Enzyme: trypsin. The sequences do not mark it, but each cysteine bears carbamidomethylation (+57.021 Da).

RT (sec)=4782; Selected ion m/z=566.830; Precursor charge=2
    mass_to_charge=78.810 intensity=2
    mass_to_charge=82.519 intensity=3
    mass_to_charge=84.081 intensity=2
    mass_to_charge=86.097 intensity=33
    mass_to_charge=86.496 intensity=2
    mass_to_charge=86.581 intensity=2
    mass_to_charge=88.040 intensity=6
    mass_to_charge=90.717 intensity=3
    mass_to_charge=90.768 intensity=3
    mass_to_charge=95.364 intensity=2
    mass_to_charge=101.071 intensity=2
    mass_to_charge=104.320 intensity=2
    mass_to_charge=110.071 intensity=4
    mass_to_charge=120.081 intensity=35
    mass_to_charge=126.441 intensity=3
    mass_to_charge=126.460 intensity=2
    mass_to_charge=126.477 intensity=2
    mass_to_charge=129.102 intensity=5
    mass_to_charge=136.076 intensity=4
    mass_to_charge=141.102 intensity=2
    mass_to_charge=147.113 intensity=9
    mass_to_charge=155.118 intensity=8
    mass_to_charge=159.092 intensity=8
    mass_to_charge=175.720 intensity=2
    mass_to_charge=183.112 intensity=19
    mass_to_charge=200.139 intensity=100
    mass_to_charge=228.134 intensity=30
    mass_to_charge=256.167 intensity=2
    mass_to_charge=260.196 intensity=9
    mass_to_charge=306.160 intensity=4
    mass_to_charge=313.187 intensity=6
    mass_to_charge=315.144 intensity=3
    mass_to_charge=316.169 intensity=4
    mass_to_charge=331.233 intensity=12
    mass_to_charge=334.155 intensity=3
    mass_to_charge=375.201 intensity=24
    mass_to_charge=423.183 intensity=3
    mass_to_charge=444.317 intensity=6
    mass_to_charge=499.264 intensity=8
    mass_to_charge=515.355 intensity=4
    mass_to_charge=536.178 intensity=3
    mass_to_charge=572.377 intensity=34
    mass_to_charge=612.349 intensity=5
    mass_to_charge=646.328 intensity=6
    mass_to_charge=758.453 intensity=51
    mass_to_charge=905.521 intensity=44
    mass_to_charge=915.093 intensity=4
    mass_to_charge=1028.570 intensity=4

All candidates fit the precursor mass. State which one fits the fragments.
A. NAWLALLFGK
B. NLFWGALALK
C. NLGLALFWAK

NLFWGALALK, candidate B. The number of matched b and y ions is 1 for A, 10 for B and 3 for C.

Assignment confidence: 99%
Fragment matches:
* 84.081 = immonium K-NH3
* 86.097 = immonium L/I
* 120.081 = immonium F
* 129.102 = y1-H2O+
* 147.113 = y1+
* 159.092 = immonium W
* 200.139 = a2+
* 228.134 = b2+
* 256.167 = ALA internal
* 260.196 = y2+
* 306.160 = FW-CO internal
* 313.187 = GALA internal
* 315.144 = WGA internal
* 331.233 = y3+
* 334.155 = FW internal
* 375.201 = b3+
* 444.317 = y4+
* 515.355 = y5+
* 572.377 = y6+
* 758.453 = y7+
* 905.521 = y8+